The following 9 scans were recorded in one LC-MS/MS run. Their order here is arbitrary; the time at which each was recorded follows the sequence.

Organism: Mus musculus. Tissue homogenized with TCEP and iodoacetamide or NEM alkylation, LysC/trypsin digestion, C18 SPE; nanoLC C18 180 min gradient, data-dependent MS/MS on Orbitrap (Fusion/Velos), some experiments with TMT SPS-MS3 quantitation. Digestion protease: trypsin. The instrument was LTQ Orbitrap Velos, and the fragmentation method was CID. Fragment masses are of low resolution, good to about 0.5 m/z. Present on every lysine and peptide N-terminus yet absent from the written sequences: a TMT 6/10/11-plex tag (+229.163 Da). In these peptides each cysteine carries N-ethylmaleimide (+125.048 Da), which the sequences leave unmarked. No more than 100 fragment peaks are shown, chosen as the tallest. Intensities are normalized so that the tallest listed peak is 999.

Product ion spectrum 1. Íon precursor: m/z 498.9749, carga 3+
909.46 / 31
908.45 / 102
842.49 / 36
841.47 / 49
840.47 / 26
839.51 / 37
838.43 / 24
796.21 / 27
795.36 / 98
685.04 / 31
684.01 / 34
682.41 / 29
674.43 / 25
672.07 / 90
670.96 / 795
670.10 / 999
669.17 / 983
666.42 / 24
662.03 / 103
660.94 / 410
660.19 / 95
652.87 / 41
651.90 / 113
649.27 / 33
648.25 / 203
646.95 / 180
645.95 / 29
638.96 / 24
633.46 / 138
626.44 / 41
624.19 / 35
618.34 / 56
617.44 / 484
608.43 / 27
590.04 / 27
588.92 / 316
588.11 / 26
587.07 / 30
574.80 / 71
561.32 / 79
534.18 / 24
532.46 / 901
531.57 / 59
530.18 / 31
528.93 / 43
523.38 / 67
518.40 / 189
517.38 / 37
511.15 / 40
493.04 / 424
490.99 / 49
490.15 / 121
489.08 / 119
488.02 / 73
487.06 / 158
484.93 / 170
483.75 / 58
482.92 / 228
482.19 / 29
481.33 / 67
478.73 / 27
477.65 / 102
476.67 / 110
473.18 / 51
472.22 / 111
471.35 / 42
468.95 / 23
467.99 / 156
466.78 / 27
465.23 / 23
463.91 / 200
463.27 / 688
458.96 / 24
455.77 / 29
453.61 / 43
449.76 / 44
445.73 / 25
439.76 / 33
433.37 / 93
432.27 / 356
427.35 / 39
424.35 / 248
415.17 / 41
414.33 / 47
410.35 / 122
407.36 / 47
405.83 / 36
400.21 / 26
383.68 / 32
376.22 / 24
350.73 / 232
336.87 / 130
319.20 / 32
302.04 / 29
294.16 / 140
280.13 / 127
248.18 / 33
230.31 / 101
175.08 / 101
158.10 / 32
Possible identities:
  KLFSELGSR - 99%
Fragment assignments: y1 = 175.08 | b1++ = 294.16 | y3 = 319.20 | b2++ = 350.73 | b3++ = 424.35 | y4 = 432.27 | y4 M+1 = 433.37 | b4++ = 467.99 | precursor-H2O+++ = 493.04 | b5++ = 532.46 | y5 = 561.32 | b6++ = 588.92 | b7++ = 617.44 | y6 = 648.25 | y6 M+1 = 649.27 | b8-H2O++ = 651.90 | b8++ = 660.94 | y7 = 795.36 | y7 M+1 = 796.21 | y8 = 908.45 | y8 M+1 = 909.46
RT: 30.0 min

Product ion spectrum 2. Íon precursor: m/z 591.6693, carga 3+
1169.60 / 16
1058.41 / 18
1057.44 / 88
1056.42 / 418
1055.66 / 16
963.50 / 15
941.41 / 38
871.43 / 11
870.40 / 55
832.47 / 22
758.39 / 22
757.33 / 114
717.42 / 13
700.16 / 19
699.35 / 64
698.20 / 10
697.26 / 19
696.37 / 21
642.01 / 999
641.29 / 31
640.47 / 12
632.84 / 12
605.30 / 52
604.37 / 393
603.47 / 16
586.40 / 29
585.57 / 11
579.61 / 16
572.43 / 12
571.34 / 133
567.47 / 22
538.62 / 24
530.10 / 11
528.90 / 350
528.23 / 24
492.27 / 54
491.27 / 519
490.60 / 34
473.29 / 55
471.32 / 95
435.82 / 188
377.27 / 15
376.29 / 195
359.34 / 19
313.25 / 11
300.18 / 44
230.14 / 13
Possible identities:
  CEAVIADILDK - 99%
Fragment assignments: y1 = 376.29 | y1 M+1 = 377.27 | b5++ = 435.82 | b6++ = 471.32 | y2-H2O = 473.29 | y2 = 491.27 | y2 M+1 = 492.27 | b7++ = 528.90 | y3-H2O = 586.40 | y3 = 604.37 | y3 M+1 = 605.30 | b9++ = 642.01 | b4 = 757.33 | b4 M+1 = 758.39 | y5 = 832.47 | b5 = 870.40 | b5 M+1 = 871.43 | b6 = 941.41 | b7 = 1056.42 | b7 M+1 = 1057.44 | b8 = 1169.60
RT: 113.1 min

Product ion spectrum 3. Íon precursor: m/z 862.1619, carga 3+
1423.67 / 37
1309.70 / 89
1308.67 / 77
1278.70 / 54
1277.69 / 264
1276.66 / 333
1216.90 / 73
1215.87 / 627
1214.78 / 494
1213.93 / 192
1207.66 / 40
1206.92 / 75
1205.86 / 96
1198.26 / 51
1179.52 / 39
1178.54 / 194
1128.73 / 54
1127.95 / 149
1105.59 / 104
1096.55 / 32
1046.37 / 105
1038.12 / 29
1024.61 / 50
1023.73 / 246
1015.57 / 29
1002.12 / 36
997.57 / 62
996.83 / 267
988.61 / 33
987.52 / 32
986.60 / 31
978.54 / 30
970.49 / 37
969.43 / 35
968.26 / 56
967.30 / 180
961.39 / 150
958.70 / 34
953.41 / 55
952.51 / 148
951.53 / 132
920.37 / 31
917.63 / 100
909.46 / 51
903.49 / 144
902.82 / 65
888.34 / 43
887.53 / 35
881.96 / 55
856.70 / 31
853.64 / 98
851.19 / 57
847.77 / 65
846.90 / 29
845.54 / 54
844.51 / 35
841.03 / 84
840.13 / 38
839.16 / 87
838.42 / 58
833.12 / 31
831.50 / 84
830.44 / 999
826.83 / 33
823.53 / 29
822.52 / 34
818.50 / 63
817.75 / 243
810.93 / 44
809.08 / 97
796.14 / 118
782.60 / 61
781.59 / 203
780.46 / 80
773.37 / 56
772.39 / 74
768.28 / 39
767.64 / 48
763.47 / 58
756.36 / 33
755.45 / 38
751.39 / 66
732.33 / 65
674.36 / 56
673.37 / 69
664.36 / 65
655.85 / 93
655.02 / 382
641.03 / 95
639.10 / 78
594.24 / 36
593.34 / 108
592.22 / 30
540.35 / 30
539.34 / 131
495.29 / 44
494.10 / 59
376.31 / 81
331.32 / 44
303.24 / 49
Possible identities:
  TYVASAEKPGVNEQLYK - 99%
Fragment assignments: a1 = 303.24 | b1 = 331.32 | y1 = 376.31 | y2 = 539.34 | y2 M+1 = 540.35 | b3 = 593.34 | b3 M+1 = 594.24 | y13+++ = 641.03 | b8++ = 655.02 | b4 = 664.36 | b5 = 751.39 | y4-NH3 = 763.47 | y4 = 780.46 | b11++ = 781.59 | y10++ = 817.75 | b6 = 822.52 | b13++ = 903.49 | y5 = 909.46 | y12++ = 917.63 | b7 = 951.53 | y13-NH3++ or y13-H2O++ = 952.51 | y13++ = 961.39 | b14++ = 967.30 | y14++ = 996.83 | b15++ = 1023.73 | y15++ = 1046.37 | y7-NH3 or b16++ = 1105.59 | y16++ = 1127.95 | y9 = 1276.66 | y9 M+1 = 1277.69 | b8 = 1308.67
RT: 34.8 min

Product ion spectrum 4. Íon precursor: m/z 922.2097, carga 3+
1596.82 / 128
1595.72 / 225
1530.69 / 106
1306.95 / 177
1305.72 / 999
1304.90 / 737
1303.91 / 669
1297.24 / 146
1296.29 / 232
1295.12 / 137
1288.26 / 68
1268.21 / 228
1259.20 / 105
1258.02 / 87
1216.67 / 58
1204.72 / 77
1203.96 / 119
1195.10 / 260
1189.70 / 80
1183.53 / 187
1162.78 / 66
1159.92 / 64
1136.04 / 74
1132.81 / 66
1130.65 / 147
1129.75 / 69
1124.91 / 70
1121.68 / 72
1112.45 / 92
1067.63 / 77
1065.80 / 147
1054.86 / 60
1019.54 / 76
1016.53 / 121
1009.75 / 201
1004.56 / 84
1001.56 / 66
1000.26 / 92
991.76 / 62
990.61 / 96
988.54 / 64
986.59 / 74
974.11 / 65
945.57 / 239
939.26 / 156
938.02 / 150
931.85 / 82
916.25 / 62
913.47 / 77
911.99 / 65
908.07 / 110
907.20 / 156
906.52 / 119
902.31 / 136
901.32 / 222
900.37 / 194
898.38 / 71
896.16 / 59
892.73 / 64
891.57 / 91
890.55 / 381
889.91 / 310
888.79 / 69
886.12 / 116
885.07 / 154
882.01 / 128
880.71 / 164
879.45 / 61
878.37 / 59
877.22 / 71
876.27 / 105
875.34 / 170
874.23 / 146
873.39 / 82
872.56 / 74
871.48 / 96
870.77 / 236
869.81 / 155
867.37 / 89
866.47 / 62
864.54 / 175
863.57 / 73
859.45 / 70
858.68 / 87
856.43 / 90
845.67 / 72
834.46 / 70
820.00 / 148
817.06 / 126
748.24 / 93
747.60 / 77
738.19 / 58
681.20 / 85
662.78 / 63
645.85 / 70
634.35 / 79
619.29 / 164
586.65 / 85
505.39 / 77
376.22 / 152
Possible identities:
  STKDELASLKEQLEEK - 99%
Fragment assignments: y1 = 376.22 | y2 = 505.39 | y3 = 634.35 | b8++ = 645.85 | y8++ = 738.19 | y10++ or y15+++ = 817.06 | y11++ or b4-NH3 = 873.39 | y5 = 875.34 | y5 M+1 = 876.27 | b4 = 890.55 | b4 M+1 = 891.57 | y12++ = 938.02 | b11++ = 945.57 | b5-H2O = 1001.56 | y6 = 1004.56 | b12++ = 1009.75 | b5 = 1019.54 | b14-H2O++ = 1121.68 | b14++ = 1130.65 | b6 = 1132.81 | b15++ = 1195.10
RT: 65.3 min

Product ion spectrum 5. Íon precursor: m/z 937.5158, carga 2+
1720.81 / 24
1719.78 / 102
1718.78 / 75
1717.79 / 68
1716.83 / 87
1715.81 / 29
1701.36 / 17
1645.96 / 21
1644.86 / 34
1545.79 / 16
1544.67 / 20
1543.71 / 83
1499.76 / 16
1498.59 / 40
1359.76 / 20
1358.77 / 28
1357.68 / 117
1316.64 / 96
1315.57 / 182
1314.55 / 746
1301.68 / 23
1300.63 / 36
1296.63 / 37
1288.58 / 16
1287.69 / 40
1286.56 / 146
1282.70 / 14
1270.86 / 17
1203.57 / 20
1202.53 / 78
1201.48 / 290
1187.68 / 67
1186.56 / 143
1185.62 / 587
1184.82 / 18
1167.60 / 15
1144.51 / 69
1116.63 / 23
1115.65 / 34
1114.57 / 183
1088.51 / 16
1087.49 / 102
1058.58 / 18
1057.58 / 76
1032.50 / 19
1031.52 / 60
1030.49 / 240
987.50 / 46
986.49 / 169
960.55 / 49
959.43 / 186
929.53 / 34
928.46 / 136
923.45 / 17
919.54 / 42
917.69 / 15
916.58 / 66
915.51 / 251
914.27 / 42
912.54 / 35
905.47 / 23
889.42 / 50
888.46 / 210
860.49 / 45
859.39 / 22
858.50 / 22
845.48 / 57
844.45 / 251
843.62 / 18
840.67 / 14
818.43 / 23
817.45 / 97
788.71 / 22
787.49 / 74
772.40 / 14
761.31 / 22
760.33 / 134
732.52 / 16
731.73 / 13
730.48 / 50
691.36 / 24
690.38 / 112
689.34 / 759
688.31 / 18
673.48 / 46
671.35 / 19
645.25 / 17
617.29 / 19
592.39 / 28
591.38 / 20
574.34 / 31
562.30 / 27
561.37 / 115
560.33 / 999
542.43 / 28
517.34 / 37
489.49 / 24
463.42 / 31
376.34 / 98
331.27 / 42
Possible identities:
  TWGDAGAAAGGGIPSK - 99%
Fragment assignments: b1 = 331.27 | y1 = 376.34 | b2 = 517.34 | y3 = 560.33 | y3 M+1 = 561.37 | b3 = 574.34 | y4 = 673.48 | b4 = 689.34 | b4 M+1 = 690.38 | y5 = 730.48 | b5 = 760.33 | b5 M+1 = 761.31 | y6 = 787.49 | b6 = 817.45 | b6 M+1 = 818.43 | y7 = 844.45 | y7 M+1 = 845.48 | a7 = 860.49 | b7 = 888.46 | b7 M+1 = 889.42 | y8 = 915.51 | y8 M+1 = 916.58 | precursor-H2O++ = 928.46 | b8 = 959.43 | b8 M+1 = 960.55 | y9 = 986.49 | y9 M+1 = 987.50 | b9 = 1030.49 | b9 M+1 = 1031.52 | y10 = 1057.58 | y10 M+1 = 1058.58 | b10 = 1087.49 | b10 M+1 = 1088.51 | y11 = 1114.57 | y11 M+1 = 1115.65 | b11 = 1144.51 | y12-H2O = 1167.60 | y12 = 1185.62 | y12 M+1 = 1186.56 | b12 = 1201.48 | b12 M+1 = 1202.53 | y13-H2O = 1282.70 | a13 = 1286.56 | b13-H2O = 1296.63 | y13 = 1300.63 | y13 M+1 = 1301.68 | b13 = 1314.55 | b13 M+1 = 1315.57 | y14 = 1357.68 | y14 M+1 = 1358.77 | b15 = 1498.59 | b15 M+1 = 1499.76 | y15 = 1543.71 | y15 M+1 = 1544.67
RT: 35.1 min

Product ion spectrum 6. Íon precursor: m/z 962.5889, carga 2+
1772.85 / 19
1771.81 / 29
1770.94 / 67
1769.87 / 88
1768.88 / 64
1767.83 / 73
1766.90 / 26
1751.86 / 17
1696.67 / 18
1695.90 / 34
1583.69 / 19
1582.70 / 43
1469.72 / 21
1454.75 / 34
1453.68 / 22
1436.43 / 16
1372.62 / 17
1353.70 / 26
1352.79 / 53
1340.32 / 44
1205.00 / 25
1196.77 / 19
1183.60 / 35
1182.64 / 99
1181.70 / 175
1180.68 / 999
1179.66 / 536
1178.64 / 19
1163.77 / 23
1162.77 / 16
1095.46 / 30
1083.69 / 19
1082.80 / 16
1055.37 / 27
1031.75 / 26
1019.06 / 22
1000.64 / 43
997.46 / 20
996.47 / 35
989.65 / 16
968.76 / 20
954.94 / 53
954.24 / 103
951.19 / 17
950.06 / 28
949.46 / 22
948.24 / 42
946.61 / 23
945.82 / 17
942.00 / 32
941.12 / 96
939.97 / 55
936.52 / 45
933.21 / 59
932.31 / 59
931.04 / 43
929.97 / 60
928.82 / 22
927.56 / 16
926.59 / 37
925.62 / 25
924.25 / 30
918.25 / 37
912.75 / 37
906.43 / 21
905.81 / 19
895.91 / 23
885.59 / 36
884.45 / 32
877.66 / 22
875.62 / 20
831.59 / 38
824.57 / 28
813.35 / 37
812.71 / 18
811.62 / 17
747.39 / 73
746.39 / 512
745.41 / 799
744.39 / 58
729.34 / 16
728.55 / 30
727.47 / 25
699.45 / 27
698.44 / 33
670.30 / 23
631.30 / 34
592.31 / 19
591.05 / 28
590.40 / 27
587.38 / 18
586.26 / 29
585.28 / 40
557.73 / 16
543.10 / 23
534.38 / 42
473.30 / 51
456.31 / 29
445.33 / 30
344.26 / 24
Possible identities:
  ILELLRPDPNTGK - 99%
Fragment assignments: b2 = 456.31 | y3 = 534.38 | b3 = 585.28 | y4-NH3 = 631.30 | b4 = 698.44 | y5-H2O = 727.47 | y5 = 745.41 | b8 = 1179.66
RT: 64.9 min

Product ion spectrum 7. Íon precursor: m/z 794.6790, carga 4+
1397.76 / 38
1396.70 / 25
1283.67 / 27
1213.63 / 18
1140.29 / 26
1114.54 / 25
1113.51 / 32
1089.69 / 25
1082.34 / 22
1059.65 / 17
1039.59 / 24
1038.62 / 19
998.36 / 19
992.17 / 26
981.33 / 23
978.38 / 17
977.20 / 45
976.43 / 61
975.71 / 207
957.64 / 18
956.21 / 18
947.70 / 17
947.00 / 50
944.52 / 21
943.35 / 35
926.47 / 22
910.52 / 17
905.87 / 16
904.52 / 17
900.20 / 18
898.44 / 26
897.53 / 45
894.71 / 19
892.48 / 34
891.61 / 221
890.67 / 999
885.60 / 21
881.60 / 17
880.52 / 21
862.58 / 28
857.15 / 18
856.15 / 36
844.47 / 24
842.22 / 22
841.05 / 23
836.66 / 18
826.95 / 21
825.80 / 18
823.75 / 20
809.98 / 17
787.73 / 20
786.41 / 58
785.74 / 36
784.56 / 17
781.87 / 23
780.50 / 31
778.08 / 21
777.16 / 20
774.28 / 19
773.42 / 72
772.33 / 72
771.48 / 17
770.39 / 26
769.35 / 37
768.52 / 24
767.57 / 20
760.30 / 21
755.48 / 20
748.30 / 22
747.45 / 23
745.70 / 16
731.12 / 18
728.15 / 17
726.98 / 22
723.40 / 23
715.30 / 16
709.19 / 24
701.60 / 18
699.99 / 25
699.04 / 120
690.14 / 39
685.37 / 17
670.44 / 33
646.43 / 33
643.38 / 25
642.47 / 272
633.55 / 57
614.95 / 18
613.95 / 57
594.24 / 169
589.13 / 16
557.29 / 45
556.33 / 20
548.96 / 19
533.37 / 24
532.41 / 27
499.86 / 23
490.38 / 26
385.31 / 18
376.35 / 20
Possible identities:
  NVINVQTDLGIPETPKPSCGDPAAR - 99%
Fragment assignments: b3 = 556.33 | y14+++ = 594.24 | a4 or b10++ = 642.47 | b4 = 670.44 | b11++ = 699.04 | b6-NH3 = 880.52 | y14++ = 890.67 | b6 = 897.53 | b6 M+1 = 898.44 | y15++ = 947.00 | y16++ = 975.71 | b8 = 1113.51 | b8 M+1 = 1114.54 | y19++ = 1140.29 | b10 = 1283.67 | b11 = 1396.70
RT: 75.7 min

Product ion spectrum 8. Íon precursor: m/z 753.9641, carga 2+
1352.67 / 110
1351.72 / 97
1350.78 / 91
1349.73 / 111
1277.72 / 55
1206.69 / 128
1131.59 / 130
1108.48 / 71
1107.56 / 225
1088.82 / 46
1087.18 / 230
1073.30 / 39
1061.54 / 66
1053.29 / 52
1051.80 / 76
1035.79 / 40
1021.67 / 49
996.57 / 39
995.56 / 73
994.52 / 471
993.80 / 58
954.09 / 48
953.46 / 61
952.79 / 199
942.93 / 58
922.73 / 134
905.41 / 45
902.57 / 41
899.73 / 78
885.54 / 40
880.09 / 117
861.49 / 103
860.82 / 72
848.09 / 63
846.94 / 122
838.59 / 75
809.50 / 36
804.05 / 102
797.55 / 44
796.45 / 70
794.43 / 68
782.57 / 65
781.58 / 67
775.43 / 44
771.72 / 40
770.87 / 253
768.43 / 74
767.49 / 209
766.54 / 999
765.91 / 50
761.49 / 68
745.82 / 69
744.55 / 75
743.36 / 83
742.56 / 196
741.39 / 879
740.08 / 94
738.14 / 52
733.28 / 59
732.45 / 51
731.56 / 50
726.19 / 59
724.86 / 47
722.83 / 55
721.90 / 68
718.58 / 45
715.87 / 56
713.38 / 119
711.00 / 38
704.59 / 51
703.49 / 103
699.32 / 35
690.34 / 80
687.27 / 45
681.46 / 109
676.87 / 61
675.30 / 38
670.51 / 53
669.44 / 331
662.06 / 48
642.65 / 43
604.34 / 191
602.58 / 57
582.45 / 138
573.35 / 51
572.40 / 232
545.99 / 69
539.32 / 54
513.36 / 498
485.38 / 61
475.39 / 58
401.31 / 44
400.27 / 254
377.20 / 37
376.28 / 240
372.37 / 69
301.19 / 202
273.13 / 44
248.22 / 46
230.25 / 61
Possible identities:
  AVLCPPPVK - 99%
Fragment assignments: a1 = 273.13 | b1 = 301.19 | y1 = 376.28 | y1 M+1 = 377.20 | b2 = 400.27 | b2 M+1 = 401.31 | y2 = 475.39 | a3 = 485.38 | b3 = 513.36 | y3 = 572.40 | y3 M+1 = 573.35 | y8++ = 604.34 | y4 = 669.44 | y4 M+1 = 670.51 | a4 = 713.38 | b4 = 741.39 | b4 M+1 = 742.56 | y5 = 766.54 | y5 M+1 = 767.49 | b5 = 838.59 | y6 = 994.52 | y6 M+1 = 995.56 | y7 = 1107.56 | y7 M+1 = 1108.48 | b8 = 1131.59 | y8 = 1206.69
RT: 55.4 min

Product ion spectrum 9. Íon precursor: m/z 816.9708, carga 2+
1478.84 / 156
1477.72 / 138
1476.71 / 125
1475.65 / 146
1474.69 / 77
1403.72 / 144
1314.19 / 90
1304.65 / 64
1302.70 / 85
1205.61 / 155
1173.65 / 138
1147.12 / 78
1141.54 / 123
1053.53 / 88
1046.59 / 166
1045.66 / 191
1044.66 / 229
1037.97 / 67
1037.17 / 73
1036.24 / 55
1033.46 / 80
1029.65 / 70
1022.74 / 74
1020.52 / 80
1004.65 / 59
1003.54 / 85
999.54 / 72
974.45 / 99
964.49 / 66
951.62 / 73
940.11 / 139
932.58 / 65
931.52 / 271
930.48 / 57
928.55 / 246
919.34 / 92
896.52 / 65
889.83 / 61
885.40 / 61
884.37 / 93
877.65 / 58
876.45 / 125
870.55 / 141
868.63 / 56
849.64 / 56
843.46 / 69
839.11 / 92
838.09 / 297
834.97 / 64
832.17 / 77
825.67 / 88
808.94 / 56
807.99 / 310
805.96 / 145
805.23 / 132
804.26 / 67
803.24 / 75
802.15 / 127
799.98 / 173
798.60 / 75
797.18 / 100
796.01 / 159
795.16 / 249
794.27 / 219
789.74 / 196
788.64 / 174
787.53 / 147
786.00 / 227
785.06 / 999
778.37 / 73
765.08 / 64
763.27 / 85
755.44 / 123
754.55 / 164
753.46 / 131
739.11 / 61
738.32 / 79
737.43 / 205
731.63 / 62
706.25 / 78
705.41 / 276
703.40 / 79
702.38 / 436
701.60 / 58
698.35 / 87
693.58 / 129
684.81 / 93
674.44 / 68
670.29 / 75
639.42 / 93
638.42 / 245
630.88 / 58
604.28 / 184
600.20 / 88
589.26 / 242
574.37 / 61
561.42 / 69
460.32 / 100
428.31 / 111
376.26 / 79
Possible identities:
  TEELLLTCK - 99%
Fragment assignments: y1 = 376.26 | b2 = 460.32 | a3 = 561.42 | b3 = 589.26 | y2 = 604.28 | a4 = 674.44 | b4 = 702.38 | b4 M+1 = 703.40 | y3 = 705.41 | y3 M+1 = 706.25 | precursor-H2O++ = 807.99 | b6 = 928.55 | y5 = 931.52 | y5 M+1 = 932.58 | b7 = 1029.65 | y6 = 1044.66 | y6 M+1 = 1045.66 | y7 = 1173.65 | y8 = 1302.70
RT: 65.7 min